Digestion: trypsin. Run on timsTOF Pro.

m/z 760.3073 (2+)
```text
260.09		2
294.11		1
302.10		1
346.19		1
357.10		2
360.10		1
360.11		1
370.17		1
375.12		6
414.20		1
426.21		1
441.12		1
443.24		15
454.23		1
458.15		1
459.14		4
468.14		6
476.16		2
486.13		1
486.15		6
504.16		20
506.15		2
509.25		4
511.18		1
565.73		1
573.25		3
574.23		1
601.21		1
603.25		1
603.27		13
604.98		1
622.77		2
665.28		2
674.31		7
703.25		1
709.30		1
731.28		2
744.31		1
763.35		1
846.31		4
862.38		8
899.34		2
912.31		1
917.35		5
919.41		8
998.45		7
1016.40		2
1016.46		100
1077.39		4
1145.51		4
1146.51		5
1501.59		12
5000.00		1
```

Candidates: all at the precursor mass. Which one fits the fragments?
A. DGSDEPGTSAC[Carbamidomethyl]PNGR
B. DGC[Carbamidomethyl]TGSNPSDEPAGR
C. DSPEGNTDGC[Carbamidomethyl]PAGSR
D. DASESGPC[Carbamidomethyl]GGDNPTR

A = DGSDEPGTSAC[Carbamidomethyl]PNGR.

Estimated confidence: 0.99
Marked peaks: 1016.46 is y10, 504.16 is b5, 443.24 is y4, 603.27 is y5, 919.41 is y9, 862.38 is y8, 674.31 is y6, 998.45 is y10-H2O, 375.12 is b4, 486.15 is b5-H2O, 917.35 is b10, 846.31 is b9, 1077.39 is b11, 1145.51 is y11, 573.25 is y11 2+, 357.10 is b4-H2O, 899.34 is b10-H2O, 665.28 is y13-H2O 2+, 260.09 is b3, 574.23 is int(PGTSAC[Carbamidomethyl]), 601.21 is b6, 346.19 is y3, 414.20 is int(PGTSA), 744.31 is y7-NH3, 426.21 is y4-NH3